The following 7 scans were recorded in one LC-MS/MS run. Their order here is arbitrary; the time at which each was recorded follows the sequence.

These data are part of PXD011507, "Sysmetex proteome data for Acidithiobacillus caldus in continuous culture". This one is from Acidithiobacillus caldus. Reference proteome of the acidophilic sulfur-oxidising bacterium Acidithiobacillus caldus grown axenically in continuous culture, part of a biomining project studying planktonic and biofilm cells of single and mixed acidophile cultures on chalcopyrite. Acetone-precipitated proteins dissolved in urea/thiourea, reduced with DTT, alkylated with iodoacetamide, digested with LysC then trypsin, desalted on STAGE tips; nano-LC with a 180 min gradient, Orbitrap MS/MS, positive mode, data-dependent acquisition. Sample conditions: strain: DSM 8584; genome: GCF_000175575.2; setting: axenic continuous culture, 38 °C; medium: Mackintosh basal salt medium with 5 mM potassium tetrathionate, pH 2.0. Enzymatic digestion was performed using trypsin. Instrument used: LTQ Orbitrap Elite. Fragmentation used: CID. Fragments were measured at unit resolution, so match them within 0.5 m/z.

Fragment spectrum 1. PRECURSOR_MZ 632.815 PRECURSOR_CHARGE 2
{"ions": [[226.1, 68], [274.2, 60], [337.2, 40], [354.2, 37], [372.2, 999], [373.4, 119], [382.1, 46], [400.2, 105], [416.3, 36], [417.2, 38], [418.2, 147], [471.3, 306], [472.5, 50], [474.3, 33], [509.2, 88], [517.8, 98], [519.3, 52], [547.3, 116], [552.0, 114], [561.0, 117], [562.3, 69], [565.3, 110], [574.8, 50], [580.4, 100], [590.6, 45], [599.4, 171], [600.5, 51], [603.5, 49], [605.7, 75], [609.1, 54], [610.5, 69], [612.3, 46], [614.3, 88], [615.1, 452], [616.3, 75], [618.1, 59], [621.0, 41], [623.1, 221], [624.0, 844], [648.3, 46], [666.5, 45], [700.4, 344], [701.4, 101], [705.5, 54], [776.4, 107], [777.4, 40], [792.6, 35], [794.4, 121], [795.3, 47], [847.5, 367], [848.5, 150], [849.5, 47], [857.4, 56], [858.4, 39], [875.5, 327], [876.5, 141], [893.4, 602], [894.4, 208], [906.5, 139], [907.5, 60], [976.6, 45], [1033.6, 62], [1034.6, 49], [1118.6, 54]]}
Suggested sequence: SGSGEFTQVPQK
Confidence: confident
Marked peaks: y3+ = 372.2, parent-H2O++ = 624.0, b9+ = 893.4, y7+ = 847.5, y6+ = 700.4, b9-H2O+ = 875.5, y4+ = 471.3, b9+ isotope = 894.4, y5+ = 599.4, y7+ isotope = 848.5, b5+ = 418.2, b9-H2O+ isotope = 876.5, b8+ = 794.4, y3+ isotope = 373.4, y10++ = 561.0, b6-H2O+ = 547.3, y10-H2O++ = 552.0, b6+ = 565.3, b8-H2O+ = 776.4, b5-H2O+ = 400.2, y6+ isotope = 701.4, y11-H2O++ = 580.4, y9+ = 1033.6, b11+ = 1118.6, y5+ isotope = 600.5, y4+ isotope = 472.5, y9+ isotope = 1034.6, b8+ isotope = 795.3, b7-H2O+ = 648.3, y8+ = 976.6, y3-H2O+ = 354.2
tR = 32.2 min

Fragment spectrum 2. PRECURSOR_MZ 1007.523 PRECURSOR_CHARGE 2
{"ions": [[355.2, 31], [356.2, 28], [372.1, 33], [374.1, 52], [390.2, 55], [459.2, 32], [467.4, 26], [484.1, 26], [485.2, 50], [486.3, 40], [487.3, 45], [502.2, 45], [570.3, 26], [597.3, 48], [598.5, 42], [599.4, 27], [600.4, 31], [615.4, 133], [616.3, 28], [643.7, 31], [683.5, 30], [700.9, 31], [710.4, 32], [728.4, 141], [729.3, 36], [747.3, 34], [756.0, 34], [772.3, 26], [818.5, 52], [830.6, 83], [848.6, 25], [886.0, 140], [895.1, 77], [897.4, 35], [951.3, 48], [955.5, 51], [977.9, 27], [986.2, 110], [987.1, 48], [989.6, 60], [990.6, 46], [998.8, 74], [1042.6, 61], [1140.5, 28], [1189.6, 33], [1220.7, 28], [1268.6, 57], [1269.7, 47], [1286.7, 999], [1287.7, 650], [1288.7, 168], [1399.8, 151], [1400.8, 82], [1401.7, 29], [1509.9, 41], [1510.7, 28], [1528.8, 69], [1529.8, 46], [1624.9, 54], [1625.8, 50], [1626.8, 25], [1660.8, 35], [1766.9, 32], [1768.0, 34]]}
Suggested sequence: ILQMEIPFSHAEIDAATK
Confidence: confident
Marked peaks: y12+ = 1286.7, y12+ isotope = 1287.7, y13+ = 1399.8, b6+ = 728.4, b5+ = 615.4, y15++ = 830.6, y13+ isotope = 1400.8, y14+ = 1528.8, y12-H2O+ = 1268.6, y4+ = 390.2, b14+ = 1624.9, y8+ = 818.5, b14+ isotope = 1625.8, b5-H2O+ = 597.3, y14+ isotope = 1529.8, y5-H2O+ = 487.3, b13+ = 1509.9, y7+ = 747.3, b16+ isotope = 1768.0, y11+ = 1189.6, b6-H2O+ = 710.4, b16+ = 1766.9, b3+ = 355.2, y6-H2O+ = 600.4, b5+ isotope = 616.3
tR = 61.3 min

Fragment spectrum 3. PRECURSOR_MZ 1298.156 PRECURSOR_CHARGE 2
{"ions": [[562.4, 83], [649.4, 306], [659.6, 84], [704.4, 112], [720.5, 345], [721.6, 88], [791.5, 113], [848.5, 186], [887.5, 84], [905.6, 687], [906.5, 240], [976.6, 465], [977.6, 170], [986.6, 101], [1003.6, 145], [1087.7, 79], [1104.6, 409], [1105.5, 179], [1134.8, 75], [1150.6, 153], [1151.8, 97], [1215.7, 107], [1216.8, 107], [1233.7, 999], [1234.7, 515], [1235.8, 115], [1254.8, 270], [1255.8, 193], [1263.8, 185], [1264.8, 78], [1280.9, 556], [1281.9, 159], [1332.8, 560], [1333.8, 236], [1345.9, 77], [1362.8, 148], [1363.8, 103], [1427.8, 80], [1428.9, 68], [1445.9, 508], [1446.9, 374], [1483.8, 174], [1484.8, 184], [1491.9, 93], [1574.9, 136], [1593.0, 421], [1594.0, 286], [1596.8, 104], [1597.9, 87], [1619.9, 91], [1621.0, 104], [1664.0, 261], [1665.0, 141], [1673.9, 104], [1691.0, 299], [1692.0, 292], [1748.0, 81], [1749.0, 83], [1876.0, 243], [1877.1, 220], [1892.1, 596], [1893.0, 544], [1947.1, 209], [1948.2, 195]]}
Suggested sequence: LLYEANPMAFLVEQAGGAASTGTQR
Confidence: confident
Marked peaks: y13+ = 1233.7, y10+ = 905.6, y19+ = 1892.1, y14+ = 1332.8, y19+ isotope = 1893.0, y13+ isotope = 1234.7, y15+ = 1445.9, y11+ = 976.6, y16+ = 1593.0, y12+ = 1104.6, y15+ isotope = 1446.9, y7+ = 720.5, y6+ = 649.4, b15+ = 1691.0, b15+ isotope = 1692.0, y16+ isotope = 1594.0, y17+ = 1664.0, b18+ = 1876.0, y10+ isotope = 906.5, y14+ isotope = 1333.8, b18+ isotope = 1877.1, b19+ = 1947.1, b19+ isotope = 1948.2, y9+ = 848.5, b11+ = 1263.8, y12+ isotope = 1105.5, y11+ isotope = 977.6, b10+ = 1150.6, b12+ = 1362.8, b9+ = 1003.6, y17+ isotope = 1665.0, y16-H2O+ = 1574.9, y8+ = 791.5, b6+ = 704.4, y13-H2O+ = 1215.7, b14+ isotope = 1621.0, b15-NH3+ = 1673.9, b12+ isotope = 1363.8, b9-NH3+ = 986.6, b10+ isotope = 1151.8, b13+ = 1491.9, b14+ = 1619.9, y7+ isotope = 721.6, y10-H2O+ = 887.5, b16+ isotope = 1749.0, y5+ = 562.4, b16+ = 1748.0, y15-H2O+ = 1427.8, y12-NH3+ = 1087.7, b11+ isotope = 1264.8, b12-NH3+ = 1345.9
tR = 75.5 min

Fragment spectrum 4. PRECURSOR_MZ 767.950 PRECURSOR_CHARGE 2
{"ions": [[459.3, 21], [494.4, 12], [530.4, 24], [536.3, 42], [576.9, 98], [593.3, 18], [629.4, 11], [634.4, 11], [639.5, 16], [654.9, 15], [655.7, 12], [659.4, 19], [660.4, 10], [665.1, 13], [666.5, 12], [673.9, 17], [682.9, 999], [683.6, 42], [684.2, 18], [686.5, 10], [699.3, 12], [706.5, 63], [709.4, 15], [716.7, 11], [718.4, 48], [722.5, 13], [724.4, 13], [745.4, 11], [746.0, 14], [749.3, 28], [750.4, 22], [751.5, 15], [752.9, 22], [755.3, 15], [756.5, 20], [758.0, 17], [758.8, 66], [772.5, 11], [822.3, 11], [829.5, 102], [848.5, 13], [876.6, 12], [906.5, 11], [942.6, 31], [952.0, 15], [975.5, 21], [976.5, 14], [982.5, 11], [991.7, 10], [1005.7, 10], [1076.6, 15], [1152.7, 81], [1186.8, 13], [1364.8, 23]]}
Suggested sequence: VAPDPLLGLEAGLAAK
Confidence: confident
Marked peaks: y14++ = 682.9, y9+ = 829.5, y12++ = 576.9, y12+ = 1152.7, b7+ = 706.5, y15++ = 718.4, y10+ = 942.6, y6+ = 530.4, y14+ = 1364.8, y5+ = 459.3
tR = 67.0 min

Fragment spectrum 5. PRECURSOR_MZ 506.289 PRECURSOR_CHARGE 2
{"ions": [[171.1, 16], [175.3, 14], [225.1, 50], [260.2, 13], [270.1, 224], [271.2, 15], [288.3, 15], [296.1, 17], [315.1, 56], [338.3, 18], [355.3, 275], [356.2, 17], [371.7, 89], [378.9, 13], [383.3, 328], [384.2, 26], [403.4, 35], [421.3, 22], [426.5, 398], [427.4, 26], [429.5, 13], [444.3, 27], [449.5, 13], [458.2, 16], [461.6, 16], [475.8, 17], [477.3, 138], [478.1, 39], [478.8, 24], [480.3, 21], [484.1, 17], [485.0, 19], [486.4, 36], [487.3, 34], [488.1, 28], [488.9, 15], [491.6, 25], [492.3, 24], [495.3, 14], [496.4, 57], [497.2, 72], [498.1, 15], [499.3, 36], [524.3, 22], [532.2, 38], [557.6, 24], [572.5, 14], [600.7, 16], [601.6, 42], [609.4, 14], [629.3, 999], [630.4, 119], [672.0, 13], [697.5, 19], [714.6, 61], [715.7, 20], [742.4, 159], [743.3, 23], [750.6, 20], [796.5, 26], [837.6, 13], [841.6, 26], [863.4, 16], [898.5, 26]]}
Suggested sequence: IGVLPEPMR
Confidence: confident
Marked peaks: y5+ = 629.3, b4+ = 383.3, a4+ = 355.3, b3+ = 270.1, y6+ = 742.4, y5+ isotope = 630.4, y6++ = 371.7, y5++ = 315.1, y4+ = 532.2, y8+ = 898.5, b4+ isotope = 384.2, y6+ isotope = 743.3, y7++ = 421.3, b5+ = 480.3
tR = 45.9 min

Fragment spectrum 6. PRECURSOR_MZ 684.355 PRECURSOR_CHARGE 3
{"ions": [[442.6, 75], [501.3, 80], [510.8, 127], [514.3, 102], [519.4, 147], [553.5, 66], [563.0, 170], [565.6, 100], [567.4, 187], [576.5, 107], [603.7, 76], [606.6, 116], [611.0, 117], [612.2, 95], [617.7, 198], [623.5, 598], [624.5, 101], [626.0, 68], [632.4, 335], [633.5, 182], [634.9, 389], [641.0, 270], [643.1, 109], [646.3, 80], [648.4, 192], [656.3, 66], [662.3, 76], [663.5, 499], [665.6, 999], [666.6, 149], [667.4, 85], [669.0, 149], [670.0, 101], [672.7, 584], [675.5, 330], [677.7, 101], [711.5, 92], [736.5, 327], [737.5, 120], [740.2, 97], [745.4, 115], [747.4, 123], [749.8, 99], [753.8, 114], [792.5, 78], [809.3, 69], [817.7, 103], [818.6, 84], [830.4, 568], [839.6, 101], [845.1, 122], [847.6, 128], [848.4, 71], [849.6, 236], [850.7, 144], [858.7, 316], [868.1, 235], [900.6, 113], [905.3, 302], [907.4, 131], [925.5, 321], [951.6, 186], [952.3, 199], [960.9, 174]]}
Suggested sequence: EIDSNAHRDILDRVVGEL
Confidence: fairly confident
Marked peaks: y16++ = 905.3, y15++ = 847.6, y8+ = 900.6, y11++ = 643.1, b10++ = 576.5, b6-H2O+ = 612.2, y12++ = 711.5, y16+++ = 603.7
tR = 72.4 min

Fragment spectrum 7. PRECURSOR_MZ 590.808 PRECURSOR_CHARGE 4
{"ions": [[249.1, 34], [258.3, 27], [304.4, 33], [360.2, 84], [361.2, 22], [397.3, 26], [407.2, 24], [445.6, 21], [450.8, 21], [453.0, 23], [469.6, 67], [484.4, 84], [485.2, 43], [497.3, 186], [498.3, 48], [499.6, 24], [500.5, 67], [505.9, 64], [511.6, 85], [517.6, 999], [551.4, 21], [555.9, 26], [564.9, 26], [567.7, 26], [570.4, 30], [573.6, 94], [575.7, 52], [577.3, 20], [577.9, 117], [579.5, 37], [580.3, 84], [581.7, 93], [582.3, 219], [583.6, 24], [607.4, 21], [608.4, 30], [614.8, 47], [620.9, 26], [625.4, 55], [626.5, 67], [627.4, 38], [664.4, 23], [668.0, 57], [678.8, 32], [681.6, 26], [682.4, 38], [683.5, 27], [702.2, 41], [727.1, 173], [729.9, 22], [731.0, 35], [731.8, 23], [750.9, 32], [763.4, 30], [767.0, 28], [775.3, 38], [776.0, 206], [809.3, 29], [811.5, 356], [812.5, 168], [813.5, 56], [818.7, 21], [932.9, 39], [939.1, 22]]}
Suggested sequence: TRPEPTEPPKVEVSSTQHGQR
Confidence: confident
Marked peaks: y14+++ = 517.6, b7+ = 811.5, y4+ = 497.3, y13++ = 727.1, b7+ isotope = 812.5, b4+ = 484.4, y3+ = 360.2, y5+ = 625.4, y4+ isotope = 498.3, b6+ = 682.4, b13++ = 731.0, b2+ = 258.3, y10++ = 564.9, b6-H2O+ = 664.4, y3+ isotope = 361.2, y17++ = 939.1, y5-H2O+ = 607.4
tR = 31.3 min